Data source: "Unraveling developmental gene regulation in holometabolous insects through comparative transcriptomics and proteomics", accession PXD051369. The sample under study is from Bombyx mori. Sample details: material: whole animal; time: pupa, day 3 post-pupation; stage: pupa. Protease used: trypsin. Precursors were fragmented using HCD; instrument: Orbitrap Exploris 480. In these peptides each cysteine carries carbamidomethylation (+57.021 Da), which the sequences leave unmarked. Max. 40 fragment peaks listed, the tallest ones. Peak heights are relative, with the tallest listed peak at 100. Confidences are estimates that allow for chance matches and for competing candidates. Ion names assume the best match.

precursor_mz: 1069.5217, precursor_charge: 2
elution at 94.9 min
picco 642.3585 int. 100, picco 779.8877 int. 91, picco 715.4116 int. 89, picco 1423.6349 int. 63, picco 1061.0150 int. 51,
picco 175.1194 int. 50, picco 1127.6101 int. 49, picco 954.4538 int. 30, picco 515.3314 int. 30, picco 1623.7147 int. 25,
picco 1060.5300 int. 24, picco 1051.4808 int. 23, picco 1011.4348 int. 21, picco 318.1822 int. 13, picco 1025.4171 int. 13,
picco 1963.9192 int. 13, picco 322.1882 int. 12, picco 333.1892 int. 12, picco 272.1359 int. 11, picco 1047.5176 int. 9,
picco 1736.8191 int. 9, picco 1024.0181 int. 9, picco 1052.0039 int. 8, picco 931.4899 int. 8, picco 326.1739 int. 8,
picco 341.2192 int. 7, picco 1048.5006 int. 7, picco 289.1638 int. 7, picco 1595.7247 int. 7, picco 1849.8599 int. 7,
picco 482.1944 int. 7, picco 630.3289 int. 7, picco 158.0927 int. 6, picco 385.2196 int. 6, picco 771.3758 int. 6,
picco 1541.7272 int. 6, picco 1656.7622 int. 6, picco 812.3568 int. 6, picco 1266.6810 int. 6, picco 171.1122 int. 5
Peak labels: y1-NH3 at 158.0927 | b2 at 171.1122 | y1 at 175.1194 | y2-NH3 at 272.1359 | y2 at 289.1638 | b3 at 318.1822 | internal-LLN at 341.2192 | y3-NH3 at 385.2196 | y4 at 515.3314 | y11(2+) at 642.3585 | y6 at 715.4116 | y13-NH3(2+) at 771.3758 | y13(2+) at 779.8877 | b14(2+) at 812.3568 | y8 at 931.4899 | b8 at 1011.4348 | p-NH3(2+) at 1061.0150 | y10 at 1127.6101 | y11-NH3 at 1266.6810 | b12 at 1423.6349 | a14 at 1595.7247 | b14 at 1623.7147 | y14-NH3 at 1656.7622 | b17 at 1963.9192
Candidate sequences:
  GIFFDCDRPVTDAELLNR: confident
Chemical formula: C93H144N26O30S
Calculated mass: 2137.0262 Da
Mass error: +1.2 ppm
Matched intensity: 78%
Bond coverage: 10 of 17
Protein: Vitellogenin domain-containing protein (A0A8R2AMY0)
Location: 899-916
Species: Bombyx mori
Neutral mass: 2137.029 Da